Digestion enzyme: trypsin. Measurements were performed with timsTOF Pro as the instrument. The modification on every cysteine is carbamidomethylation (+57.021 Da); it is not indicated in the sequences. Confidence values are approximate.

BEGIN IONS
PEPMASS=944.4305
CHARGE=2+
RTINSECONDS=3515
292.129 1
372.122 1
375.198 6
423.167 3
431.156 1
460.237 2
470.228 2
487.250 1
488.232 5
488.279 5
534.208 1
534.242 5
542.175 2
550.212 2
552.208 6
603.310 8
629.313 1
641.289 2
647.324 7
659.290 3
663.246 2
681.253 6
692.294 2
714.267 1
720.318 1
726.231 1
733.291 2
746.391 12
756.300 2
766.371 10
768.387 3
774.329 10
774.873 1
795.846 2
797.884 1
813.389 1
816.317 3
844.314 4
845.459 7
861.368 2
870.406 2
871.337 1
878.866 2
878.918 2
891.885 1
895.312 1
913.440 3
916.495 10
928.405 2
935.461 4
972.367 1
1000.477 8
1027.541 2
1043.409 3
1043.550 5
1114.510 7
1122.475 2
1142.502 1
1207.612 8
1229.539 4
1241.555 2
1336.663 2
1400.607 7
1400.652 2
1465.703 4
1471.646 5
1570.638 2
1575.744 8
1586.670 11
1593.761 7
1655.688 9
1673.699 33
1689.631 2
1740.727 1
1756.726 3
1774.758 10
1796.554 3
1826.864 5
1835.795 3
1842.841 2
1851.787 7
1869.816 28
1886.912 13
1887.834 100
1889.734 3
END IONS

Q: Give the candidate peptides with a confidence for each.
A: MYQEEYQAVVLEEEK (0.90)

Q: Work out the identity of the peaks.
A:
| m/z | ion |
|---|---|
| 423.167 | b3 |
| 534.208 | b4-18 |
| 534.242 | y4 |
| 550.212 | internal-YQEE |
| 552.208 | b4 |
| 629.313 | y5-18 |
| 647.324 | y5 |
| 663.246 | b5-18 |
| 681.253 | b5 |
| 746.391 | y6 |
| 816.317 | a6 |
| 844.314 | b6 |
| 845.459 | y7 |
| 870.406 | y14-17^2 |
| 878.918 | y14^2 |
| 916.495 | y8 |
| 972.367 | b7 |
| 1027.541 | y9-17 |
| 1043.409 | b8 |
| 1207.612 | y10 |
| 1241.555 | b10 |
| 1336.663 | y11 |
| 1465.703 | y12 |
| 1575.744 | y13-18 |
| 1593.761 | y13 |

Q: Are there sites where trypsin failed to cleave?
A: No site was missed.

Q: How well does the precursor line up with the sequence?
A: The m/z should be 944.4377 in theory, so the error is -7.6 ppm.

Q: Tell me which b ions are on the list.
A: b3, b4, b5, b6, b7, b8 and b10.